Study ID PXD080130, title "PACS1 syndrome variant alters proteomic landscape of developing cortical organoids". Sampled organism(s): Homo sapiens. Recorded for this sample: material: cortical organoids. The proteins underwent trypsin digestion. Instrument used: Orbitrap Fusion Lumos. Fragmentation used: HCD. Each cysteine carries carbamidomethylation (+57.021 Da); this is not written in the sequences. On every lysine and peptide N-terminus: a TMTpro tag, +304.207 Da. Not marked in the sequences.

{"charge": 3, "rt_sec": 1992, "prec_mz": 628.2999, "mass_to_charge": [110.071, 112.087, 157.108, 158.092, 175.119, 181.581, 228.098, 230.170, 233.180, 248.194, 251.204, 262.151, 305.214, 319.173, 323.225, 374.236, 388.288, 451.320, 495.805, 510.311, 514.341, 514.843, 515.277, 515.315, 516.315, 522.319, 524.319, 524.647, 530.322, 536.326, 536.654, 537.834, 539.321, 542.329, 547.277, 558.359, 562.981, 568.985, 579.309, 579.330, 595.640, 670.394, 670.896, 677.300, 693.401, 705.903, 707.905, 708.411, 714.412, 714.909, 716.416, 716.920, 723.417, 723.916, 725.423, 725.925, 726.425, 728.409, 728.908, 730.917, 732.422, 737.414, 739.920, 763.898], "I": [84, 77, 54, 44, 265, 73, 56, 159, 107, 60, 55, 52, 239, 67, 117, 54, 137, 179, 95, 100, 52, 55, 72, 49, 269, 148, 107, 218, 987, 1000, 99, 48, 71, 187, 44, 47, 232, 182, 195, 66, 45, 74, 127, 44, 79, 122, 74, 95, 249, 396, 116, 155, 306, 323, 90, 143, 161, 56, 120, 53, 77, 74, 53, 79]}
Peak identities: 175.119 -> y1 | 262.151 -> y2 | 319.173 -> y3 | 157.108 -> y1-H2O | 158.092 -> y1-NH3 | 495.805 -> y7-H3PO4++ | 579.309 -> y8-H3PO4++ | 595.640 -> precursor-H3PO4+++ | 112.087 -> imm R-NH3 | 305.214 -> cleaved tag
Match: S[+79.9663]RS[+79.9663]GS[+79.9663]IKGSR
Chance of being right: 75%
Not ruled out: none of these [25%]